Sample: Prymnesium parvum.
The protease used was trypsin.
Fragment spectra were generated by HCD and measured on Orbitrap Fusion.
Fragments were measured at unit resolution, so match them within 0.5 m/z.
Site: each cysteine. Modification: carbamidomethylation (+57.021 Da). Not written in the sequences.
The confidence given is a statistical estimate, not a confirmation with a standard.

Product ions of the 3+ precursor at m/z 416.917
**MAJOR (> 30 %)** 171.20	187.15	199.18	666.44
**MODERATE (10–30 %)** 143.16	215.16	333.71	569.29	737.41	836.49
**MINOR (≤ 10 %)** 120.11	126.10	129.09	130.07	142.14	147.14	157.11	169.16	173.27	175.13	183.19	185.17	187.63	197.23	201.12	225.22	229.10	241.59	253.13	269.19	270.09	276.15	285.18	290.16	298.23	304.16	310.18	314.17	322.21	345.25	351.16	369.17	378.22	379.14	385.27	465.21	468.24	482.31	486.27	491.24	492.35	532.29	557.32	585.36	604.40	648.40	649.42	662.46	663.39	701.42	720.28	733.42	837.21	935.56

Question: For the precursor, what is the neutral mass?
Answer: Take the m/z, subtract 1.00728, multiply what remains by 3, and you get 1247.729 Da.

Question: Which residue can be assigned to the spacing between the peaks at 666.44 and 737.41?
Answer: Difference 70.97, in line with alanine (A) (residue mass 71.04).

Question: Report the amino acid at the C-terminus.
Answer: Arginine [R].

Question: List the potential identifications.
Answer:
  TIVVVAPSHGIR (prob. 0.99)

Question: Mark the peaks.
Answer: 157.11 = y1-H2O, 175.13 = y1, 187.15 = a2, 215.16 = b2, 285.18 = y5++, 314.17 = b3, 333.71 = y6++, 345.25 = y3, 369.17 = y7++, 385.27 = a4, 468.24 = y9++, 482.31 = y4, 569.29 = y5, 648.40 = y6-H2O, 662.46 = b7-H2O, 666.44 = y6, 737.41 = y7, 836.49 = y8, 935.56 = y9